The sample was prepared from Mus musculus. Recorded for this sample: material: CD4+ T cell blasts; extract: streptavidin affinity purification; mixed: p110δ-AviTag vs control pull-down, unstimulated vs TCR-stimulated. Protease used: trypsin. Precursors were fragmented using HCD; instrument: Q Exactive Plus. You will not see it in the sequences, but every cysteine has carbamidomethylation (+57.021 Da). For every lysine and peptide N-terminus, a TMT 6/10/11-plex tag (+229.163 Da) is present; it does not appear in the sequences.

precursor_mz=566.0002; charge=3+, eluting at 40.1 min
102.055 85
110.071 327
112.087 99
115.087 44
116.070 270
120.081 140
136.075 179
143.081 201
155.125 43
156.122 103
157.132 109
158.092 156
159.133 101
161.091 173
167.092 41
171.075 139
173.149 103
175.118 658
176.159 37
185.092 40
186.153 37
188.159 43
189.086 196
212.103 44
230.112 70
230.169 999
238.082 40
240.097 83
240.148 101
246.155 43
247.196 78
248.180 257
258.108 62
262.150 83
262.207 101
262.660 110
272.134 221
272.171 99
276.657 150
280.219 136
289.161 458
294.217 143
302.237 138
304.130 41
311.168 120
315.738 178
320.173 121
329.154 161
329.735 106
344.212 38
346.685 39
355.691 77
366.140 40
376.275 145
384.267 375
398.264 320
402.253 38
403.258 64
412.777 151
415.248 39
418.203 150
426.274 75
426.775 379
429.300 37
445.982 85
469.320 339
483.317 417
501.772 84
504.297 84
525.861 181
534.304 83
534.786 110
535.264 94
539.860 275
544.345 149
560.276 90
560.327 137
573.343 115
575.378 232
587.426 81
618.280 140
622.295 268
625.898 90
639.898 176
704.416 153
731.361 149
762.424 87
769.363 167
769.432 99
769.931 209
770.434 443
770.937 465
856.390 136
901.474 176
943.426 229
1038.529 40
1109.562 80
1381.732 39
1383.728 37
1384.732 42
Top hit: KAHGLLAEENR [99%]
Elemental formula: C68[13C]8H128N20[15N]2O21
Monoisotopic mass: 1694.9833 Da
Intensity explained: 40%
Cleavages seen: 10 of 10
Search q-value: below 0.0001
Organism: Mus musculus
Neutral mass: 1694.979 Da
Order not shown by the fragments: none
Fragment assignments: 230.169 whole tag, 175.118 y1, 289.161 y2, 483.317 b5++, 426.775 b4++, 110.071 immonium H, 398.264 b3++, 539.860 b6++, 575.378 b7++, 272.134 y2-NH3, 639.898 b8++, 901.474 y8, 158.092 y1-NH3, 704.416 b9++, 418.203 y3, 731.361 y6, 294.217 b1++, 618.280 y5, 560.327 prec-NH3+++, 329.735 b2++, 112.087 immonium R-NH3, 102.055 immonium E, 587.426 b1, 1109.562 y10, 1038.529 y9